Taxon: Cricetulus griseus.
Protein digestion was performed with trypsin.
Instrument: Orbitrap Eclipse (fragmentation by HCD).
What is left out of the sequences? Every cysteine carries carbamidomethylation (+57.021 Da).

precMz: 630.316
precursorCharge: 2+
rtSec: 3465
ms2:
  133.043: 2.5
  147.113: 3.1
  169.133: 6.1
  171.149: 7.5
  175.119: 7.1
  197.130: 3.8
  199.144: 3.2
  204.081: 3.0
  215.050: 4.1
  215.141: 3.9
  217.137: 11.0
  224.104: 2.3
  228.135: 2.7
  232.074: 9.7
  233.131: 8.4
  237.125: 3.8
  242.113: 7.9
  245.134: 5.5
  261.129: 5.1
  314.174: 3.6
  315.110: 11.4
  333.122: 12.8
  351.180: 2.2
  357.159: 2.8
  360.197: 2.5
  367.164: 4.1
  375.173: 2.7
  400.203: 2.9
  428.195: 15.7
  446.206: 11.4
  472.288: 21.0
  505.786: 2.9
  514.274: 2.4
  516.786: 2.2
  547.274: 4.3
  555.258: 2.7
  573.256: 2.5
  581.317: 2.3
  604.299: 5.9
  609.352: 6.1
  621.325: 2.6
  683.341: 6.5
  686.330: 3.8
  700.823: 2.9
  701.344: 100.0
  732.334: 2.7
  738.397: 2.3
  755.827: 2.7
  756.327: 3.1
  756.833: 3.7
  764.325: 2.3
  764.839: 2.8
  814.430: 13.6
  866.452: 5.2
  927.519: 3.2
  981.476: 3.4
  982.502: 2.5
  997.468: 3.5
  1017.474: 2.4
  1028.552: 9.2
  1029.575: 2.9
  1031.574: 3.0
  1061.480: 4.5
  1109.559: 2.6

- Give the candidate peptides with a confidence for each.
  {"ACTLIPGPDSTK": 0.99}

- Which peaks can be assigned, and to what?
  imm(C(cam)) 133.043
y1 147.113
int. TL-H2O 197.130
a2 204.081
int. TL 215.141
b2 232.074
b3-H2O 315.110
b3 333.122
y7(2+) 351.180
int. PGPD 367.164
b4-H2O 428.195
b4 446.206
y10-H2O(2+) 505.786
y5 547.274
y6 604.299
p-H2O(2+) 621.325
y7-H2O 683.341
y7 701.344
y8 814.430
y9 927.519
y10 1028.552

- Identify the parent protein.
  Prosaposin (Psap, A0A9J7J6G5), residues 333 to 344; number of other genes with the same peptide: 2.